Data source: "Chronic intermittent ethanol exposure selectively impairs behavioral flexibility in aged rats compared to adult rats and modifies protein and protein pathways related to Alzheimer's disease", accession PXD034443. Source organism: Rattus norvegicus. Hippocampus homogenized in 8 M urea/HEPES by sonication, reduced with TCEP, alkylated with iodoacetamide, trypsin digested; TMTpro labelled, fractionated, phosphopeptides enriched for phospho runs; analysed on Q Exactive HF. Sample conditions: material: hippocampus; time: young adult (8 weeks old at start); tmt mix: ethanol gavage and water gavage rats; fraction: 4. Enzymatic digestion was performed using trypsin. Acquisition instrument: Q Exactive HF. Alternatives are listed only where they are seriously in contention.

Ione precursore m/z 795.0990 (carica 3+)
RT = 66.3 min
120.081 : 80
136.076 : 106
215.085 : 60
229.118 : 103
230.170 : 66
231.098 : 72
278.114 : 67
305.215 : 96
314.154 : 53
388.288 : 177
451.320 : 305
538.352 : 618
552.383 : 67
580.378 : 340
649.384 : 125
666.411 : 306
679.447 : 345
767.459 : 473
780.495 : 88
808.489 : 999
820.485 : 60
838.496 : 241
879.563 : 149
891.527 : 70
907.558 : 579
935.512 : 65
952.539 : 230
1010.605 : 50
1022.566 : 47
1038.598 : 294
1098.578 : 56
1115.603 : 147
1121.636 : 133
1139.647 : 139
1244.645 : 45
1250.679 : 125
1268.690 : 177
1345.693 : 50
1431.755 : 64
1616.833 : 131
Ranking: {"K(tmtpro)FVEVMTEYNATQSK(tmtpro)": "95%"}
Molecular formula: C94[13C]14H173N21[15N]4O32S; Theoretical neutral mass: 2382.2750 Da; Precursor mass error: +0.1 ppm; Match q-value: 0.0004; Protein match: Syntaxin-1B (Stx1b, P61265); Species: Rattus norvegicus; Residues the ladder does not order: K1-F2
Peak assignments: 808.49 b4, 538.35 y2, 907.56 b5, 767.46 y4, 679.45 b3, 580.38 b2, 666.41 y3, 451.32 y1, 1038.60 b6, 838.50 y5, 952.54 y6, 1268.69 b8, 879.56 a5, 1115.60 y7, 1139.65 b7, 1121.64 b7-H2O, 1616.83 b11, 1250.68 b8-H2O, 649.38 y3-NH3, 136.08 Imm-Y, 229.12 VE internal, 305.22 tag ion, 780.50 a4, 120.08 Imm-F, 231.10 TE internal, 278.11 YN internal, 552.38 a2, 935.51 y6-NH3, 1431.76 b9, 820.49 y5-H2O, 1098.58 y7-NH3, 1010.61 a6, 1345.69 y9, 1244.65 y8